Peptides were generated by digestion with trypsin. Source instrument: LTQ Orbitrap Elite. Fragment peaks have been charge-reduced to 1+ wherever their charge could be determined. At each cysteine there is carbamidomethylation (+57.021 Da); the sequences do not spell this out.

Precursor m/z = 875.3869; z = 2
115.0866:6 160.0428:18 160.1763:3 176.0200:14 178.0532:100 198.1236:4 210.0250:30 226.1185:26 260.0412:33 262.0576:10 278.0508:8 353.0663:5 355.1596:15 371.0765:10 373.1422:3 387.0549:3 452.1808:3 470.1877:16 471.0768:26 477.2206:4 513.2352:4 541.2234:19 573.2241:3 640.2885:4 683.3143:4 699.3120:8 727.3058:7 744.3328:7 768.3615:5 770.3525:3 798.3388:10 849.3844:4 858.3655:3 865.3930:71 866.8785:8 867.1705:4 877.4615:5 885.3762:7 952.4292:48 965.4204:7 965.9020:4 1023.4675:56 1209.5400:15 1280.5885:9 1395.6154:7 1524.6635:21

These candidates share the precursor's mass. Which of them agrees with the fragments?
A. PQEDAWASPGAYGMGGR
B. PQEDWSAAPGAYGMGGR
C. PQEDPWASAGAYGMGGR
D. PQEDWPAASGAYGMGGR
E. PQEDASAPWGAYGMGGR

The peptide is PQEDAWASPGAYGMGGR (A). Matching b and y ions: 16 for A, 10 for B, 8 for C, 8 for D and 10 for E.

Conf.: 99%
Marked peaks:
477.2206: y5
640.2885: y6
865.3930: y9
952.4292: y10
1023.4675: y11
1209.5400: y12
1280.5885: y13
1395.6154: y14
1524.6635: y15
226.1185: b2
355.1596: b3
470.1877: b4
541.2234: b5
727.3058: b6
798.3388: b7
885.3762: b8
452.1808: b4-H2O
198.1236: a2
699.3120: a6
866.8785: precursor-NH3^2+